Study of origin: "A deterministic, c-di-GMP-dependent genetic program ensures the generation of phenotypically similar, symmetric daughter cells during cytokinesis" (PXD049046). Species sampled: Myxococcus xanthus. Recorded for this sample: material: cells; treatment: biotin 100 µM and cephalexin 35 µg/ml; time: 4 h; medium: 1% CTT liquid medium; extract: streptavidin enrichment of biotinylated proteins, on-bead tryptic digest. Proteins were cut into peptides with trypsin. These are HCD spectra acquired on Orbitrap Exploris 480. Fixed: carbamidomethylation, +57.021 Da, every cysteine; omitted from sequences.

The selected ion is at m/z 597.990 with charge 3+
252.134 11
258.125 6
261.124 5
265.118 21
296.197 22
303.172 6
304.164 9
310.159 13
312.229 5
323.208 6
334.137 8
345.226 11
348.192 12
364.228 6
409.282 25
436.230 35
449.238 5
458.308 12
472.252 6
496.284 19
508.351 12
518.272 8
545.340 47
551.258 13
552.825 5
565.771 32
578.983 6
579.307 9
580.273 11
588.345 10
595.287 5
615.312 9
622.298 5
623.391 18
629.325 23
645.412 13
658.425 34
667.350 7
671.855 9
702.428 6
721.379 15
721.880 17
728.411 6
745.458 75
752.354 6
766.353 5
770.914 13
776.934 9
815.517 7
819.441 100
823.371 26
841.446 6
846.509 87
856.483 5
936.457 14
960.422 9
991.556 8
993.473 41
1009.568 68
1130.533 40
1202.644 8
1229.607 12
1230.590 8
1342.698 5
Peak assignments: 436.230 y4; 551.258 y5; 622.298 y6; 766.353 y8; 823.371 y9; 936.457 y10; 993.473 y11; 1130.533 y12; 565.771 y12++; 1229.607 y13; 615.312 y13++; 1342.698 y14; 671.855 y14++; 721.379 y15++; 770.914 y16++; 819.441 y17++; 578.983 y18+++; 252.134 b3; 545.340 b6-H2O; 296.197 int. PVV; 312.229 int. VVL; 409.282 int. PVVL; 508.351 int. PVVLV; 645.412 int. PVVLVH; 721.880 y15++ isotope
Suggested sequence: GPPVVLVHGLGGSAN[+0.9840]GFGR 99%
Modified residues: deamidation on N15
Chemical formula: C80H126N24O23
Theoretical neutral mass: 1790.9428 Da
Residues whose order the peaks leave open: G12-S13, G16-R19